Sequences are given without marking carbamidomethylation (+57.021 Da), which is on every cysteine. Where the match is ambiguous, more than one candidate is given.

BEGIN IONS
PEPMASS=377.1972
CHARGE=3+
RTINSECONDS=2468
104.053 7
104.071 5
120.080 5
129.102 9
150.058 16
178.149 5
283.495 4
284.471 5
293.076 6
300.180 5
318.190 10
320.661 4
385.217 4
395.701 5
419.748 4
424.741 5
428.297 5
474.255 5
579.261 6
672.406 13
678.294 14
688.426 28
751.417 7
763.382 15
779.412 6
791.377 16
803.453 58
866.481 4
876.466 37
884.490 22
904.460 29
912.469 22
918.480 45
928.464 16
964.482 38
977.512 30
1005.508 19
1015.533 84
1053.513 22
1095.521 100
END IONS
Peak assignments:
mz,ion
150.058,y1 +M
688.426,y5
803.453,y6 +D
918.480,y7 +D
1015.533,y8 +P
104.053,imm(M)
Candidate: NPDDRRIIM, almost certain
Mods: none; Elemental formula: C46H80N16O15S; Monoisotopic mass: 1128.5710 Da; Precursor mass error: -1.1 ppm; Matched intensity: 32%; Backbone bonds with an ion: 5 of 8; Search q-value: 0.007; From protein: Thymidylate synthase (TYMS, P04818); Organism: Homo sapiens

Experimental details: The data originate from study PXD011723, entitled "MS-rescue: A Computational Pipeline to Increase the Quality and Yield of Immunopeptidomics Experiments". The specimen is from Homo sapiens. Sample details: strain: Jurkat; material: cells; health: T-cell acute lymphoblastic leukemia; treatment: lysis with Triton X-100; dose: 0.113% (w/v); detergent concentration: high relative to critical micelle concentration; extract: HLA class I immunoprecipitation (W6/32); fraction: pooled odd fractions. No protease digestion was performed before the peptides were measured. Mass spectrometer used: Orbitrap Fusion Lumos.